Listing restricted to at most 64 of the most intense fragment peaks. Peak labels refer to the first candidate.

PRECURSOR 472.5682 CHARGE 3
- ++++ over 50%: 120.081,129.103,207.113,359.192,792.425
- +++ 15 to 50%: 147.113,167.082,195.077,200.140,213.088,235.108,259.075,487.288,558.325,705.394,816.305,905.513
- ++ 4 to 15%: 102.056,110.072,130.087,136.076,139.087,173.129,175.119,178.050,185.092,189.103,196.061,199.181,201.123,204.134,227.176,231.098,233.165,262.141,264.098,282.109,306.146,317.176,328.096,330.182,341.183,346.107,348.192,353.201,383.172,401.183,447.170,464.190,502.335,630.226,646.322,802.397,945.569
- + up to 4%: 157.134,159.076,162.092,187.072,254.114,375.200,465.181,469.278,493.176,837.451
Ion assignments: 147.113 (y1 +K), 262.141 (y2 +D), 359.192 (y3 +P), 487.288 (y4 +K), 558.325 (y5 +A), 705.394 (y6 +F), 353.201 (y6++), 792.425 (y7 +S), 905.513 (y8 +I), 129.103 (y1-H2O), 130.087 (y1-NH3), 341.183 (y3-H2O), 469.278 (y4-H2O), 213.088 (b2-CH4SO), 259.075 (b2-H2O), 346.107 (b3-H2O), 493.176 (b4-H2O), 102.056 (a1), 173.129 (int(IS-CO)), 200.140 (int(AK)), 201.123 (int(IS)), 207.113 (int(SF-CO)), 235.108 (int(SF)), 306.146 (int(SFA)), 330.182 (int(SFI-H2O)), 348.192 (int(SFI)), 120.081 (imm. F)
Best hit: EM(+15.99)SFISFAKPDK (high)
PTMs: oxidation on M2
Formula: C64H98N14O20S
Monoisotopic mass: 1414.6803 Da
Error: +1.8 ppm
Matched intensity: 69%
Residues whose order the peaks leave open: E1-F4

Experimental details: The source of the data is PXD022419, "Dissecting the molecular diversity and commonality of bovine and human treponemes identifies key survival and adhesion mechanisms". Recorded for this sample: organism: Treponema phagedenis; material: cell pellet. Peptides were produced with trypsin as the protease. Instrument | Q Exactive.